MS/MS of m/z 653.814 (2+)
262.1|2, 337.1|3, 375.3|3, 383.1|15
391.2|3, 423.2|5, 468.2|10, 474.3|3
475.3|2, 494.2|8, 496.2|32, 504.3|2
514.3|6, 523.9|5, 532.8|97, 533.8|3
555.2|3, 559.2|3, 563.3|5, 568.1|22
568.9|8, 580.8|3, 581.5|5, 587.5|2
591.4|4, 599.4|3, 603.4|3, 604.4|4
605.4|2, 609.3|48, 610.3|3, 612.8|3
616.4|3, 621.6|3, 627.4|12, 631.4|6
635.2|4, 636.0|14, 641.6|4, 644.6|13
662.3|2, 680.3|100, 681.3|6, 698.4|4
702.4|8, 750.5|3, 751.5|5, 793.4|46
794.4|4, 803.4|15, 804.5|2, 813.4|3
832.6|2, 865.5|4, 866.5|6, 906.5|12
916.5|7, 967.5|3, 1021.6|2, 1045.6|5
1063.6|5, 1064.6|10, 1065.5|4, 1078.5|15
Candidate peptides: {"EVGDLIADAM[+15.9949]EK": "99%"}
Monoisotopic mass: 1305.6122 Da | Cleavages seen: 8 of 11 | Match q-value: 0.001 | Measured neutral mass: 1305.613 Da
Annotated peaks:
423.2 → y3 +M[+15.9949]EK
494.2 → y4 +A
609.3 → y5 +D
680.3 → y6 +A
793.4 → y7 +I
906.5 → y8 +L
1021.6 → y9 +D
1078.5 → y10 +G
514.3 → b5
627.4 → b6 +I
698.4 → b7 +A
813.4 → b8 +D
591.4 → y5-H2O
662.3 → y6-H2O
383.1 → b4-H2O
496.2 → b5-H2O
866.5 → b9-H2O
610.3 → y5 isotope
681.3 → y6 isotope
794.4 → y7 isotope

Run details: Digested with trypsin. Peptides were fragmented with CID and the spectra were recorded on LTQ Orbitrap Velos. Fragment m/z values are accurate only to about 0.5.